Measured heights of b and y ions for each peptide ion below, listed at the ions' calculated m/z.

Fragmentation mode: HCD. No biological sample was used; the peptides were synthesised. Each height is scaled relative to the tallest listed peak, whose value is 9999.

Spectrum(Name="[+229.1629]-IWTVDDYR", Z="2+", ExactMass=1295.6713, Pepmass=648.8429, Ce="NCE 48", data=[(175.119, 4399, "y1"), (338.182, 9999, "y2"), (343.254, 2900, "b1"), (453.209, 700, "y3"), (529.334, 1100, "b2"), (630.381, 900, "b3"), (844.477, 200, "b5"), (954.432, 100, "y7"), (959.504, 100, "b6")])

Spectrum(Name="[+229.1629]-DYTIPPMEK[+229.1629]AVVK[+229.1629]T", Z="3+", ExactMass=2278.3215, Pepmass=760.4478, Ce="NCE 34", data=[(345.197, 3401, "b1"), (477.323, 1500, "y2"), (508.260, 1800, "b2"), (552.381, 1700, "y6(2+)"), (576.392, 1400, "y3"), (609.308, 6899, "b3"), (616.903, 500, "y7(2+)"), (675.460, 1000, "y4"), (682.423, 300, "y8(2+)"), (722.392, 6098, "b4"), (730.949, 1600, "y9(2+)"), (746.497, 1100, "y5"), (767.423, 1000, "b9(2+)"), (779.476, 9999, "y10(2+)"), (802.942, 700, "b10(2+)"), (819.445, 300, "b5"), (836.018, 600, "y11(2+)"), (852.476, 1100, "b11(2+)"), (886.541, 300, "y12(2+)"), (902.010, 600, "b12(2+)"), (968.073, 500, "y13(2+)"), (1103.755, 300, "y6"), (1232.798, 200, "y7"), (1460.891, 300, "y9"), (1557.944, 600, "y10")])

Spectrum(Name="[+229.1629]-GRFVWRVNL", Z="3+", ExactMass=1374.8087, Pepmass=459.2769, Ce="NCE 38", data=[(132.102, 3845, "y1"), (222.150, 7436, "b2(2+)"), (246.145, 1538, "y2"), (287.192, 2051, "b1"), (295.684, 2051, "b3(2+)"), (345.213, 3589, "y3"), (438.258, 5898, "b5(2+)"), (501.314, 1794, "y4"), (516.309, 769, "b6(2+)"), (565.843, 2051, "b7(2+)"), (687.394, 9999, "y5"), (786.462, 4101, "y6"), (933.531, 2563, "y7")])